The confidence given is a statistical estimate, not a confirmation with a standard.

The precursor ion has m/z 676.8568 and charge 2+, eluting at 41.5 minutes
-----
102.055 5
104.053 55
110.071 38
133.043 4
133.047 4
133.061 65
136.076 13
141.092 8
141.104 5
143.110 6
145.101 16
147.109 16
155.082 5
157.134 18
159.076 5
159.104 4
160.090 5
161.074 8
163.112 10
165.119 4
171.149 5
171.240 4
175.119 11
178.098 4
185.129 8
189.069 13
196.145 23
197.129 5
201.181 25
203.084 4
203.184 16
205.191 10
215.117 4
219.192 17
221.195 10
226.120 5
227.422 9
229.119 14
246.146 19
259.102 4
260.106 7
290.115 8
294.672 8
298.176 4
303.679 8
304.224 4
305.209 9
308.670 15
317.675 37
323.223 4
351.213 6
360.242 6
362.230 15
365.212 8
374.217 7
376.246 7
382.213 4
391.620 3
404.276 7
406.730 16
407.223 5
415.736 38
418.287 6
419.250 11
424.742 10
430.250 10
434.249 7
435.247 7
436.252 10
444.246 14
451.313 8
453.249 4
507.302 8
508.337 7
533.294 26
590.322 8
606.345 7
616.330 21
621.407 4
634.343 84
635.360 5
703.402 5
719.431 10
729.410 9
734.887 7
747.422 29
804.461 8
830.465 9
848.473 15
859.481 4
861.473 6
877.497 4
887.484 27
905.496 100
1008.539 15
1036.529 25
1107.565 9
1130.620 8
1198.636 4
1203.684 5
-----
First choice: [iTRAQ8plex]-GGNTLTGMALN, probability 99%
PTMs: an iTRAQ 8-plex tag on the N-terminus
Elemental formula: C49[13C]7H97N16[15N]O19S
Theoretical neutral mass: 1351.7073 Da
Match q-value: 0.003
Stretches of unproven order: none
Peaks accounted for:
* 104.053 = imm(M)
* 133.061 = y1
* 159.076 = internal TG
* 161.074 = internal GM-28
* 189.069 = internal GM
* 203.084 = internal MA
* 229.119 = y2-17
* 246.146 = y2
* 260.106 = internal GMA
* 290.115 = internal TGM
* 305.209 = intact tag
* 362.230 = b1
* 419.250 = b2
* 533.294 = b3
* 606.345 = a4
* 616.330 = b4-18
* 634.343 = b4
* 719.431 = a5
* 729.410 = b5-18
* 747.422 = b5
* 830.465 = b6-18
* 848.473 = b6
* 877.497 = a7
* 887.484 = b7-18
* 905.496 = b7
* 1008.539 = a8
* 1036.529 = b8
* 1107.565 = b9

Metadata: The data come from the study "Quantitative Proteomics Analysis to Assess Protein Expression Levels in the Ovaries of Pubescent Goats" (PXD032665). The sample was obtained from Capra hircus. Conditions of this sample: strain: Anhui white goat; material: ovary; itraq mix: prepubertal and pubertal ovaries. Proteins were proteolysed with trypsin. Acquisition instrument: Q Exactive HF.